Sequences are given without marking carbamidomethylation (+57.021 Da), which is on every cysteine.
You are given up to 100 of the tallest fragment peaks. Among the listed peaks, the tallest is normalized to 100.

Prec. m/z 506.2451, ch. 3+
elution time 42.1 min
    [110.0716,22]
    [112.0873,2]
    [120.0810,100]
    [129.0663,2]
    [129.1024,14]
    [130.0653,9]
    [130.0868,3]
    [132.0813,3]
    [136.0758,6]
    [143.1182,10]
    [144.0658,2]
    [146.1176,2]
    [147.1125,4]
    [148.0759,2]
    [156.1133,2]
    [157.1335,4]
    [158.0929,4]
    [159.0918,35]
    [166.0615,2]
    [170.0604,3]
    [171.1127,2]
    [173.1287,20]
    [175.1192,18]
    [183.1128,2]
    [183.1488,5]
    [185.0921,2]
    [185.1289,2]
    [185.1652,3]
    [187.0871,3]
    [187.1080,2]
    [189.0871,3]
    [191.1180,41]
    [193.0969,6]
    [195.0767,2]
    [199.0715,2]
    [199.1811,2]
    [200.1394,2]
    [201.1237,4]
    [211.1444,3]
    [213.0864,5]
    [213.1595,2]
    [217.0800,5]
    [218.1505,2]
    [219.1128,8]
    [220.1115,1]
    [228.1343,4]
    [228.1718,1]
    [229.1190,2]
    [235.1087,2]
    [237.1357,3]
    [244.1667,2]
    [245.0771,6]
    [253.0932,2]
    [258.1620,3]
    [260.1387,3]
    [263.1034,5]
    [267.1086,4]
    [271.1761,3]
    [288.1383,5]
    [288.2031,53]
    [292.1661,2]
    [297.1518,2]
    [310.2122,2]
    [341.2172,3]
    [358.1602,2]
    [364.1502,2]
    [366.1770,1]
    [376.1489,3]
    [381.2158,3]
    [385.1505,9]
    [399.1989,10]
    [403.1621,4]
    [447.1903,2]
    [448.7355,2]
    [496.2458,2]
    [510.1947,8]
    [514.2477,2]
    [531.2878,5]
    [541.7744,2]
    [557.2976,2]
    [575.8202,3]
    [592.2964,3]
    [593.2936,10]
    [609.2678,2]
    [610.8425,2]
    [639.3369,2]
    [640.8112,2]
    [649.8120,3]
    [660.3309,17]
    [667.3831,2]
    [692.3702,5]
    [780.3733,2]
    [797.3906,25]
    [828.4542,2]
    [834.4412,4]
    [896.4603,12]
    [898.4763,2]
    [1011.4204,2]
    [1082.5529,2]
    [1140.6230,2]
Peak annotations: {"imm(H)": 110.0716, "imm(R-NH3)": 112.0873, "imm(F)": 120.0810, "y1-NH3": 158.0929, "imm(W)": 159.0918, "y1": 175.1192, "int(DT-CO)": 189.0871, "a2": 191.1180, "int(DT-H2O)": 199.0715, "int(DL-CO)": 201.1237, "int(DT)": 217.0800, "b2": 219.1128, "int(DL)": 229.1190, "int(FD-CO)": 235.1087, "int(VH)": 237.1357, "int(FD)": 263.1034, "int(HE)": 267.1086, "y2-NH3": 271.1761, "y2": 288.2031, "int(FDT)": 364.1502, "int(VHE)": 366.1770, "int(DTW-H2O)": 385.1505, "y6²⁺": 399.1989, "int(DTW)": 403.1621, "y7²⁺": 448.7355, "int(HEQD)": 510.1947, "y4": 531.2878, "y8²⁺": 541.7744, "y9²⁺": 592.2964, "y10-H2O²⁺": 640.8112, "y10²⁺": 649.8120, "y5": 660.3309, "y6": 797.3906, "y7": 896.4603}
Peptide call: AFDTWVHEQDLR
Posterior probability: 99%
PTMs: none
Chemical formula: C68H97N19O21
Monoisotopic mass: 1515.7106 Da
Protein match: Maleylpyruvate isomerase family mycothiol-dependent enzyme (OGH68_19010, A0ABY6I8P4)
Location: 142-153
Protein's organism: Streptomyces peucetius

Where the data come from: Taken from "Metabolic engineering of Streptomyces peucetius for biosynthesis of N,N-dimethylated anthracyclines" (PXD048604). Sample origin: Streptomyces peucetius subsp. caesius. The digest was prepared with trypsin. Fragmentation was carried out by HCD, with Q Exactive HF as the instrument.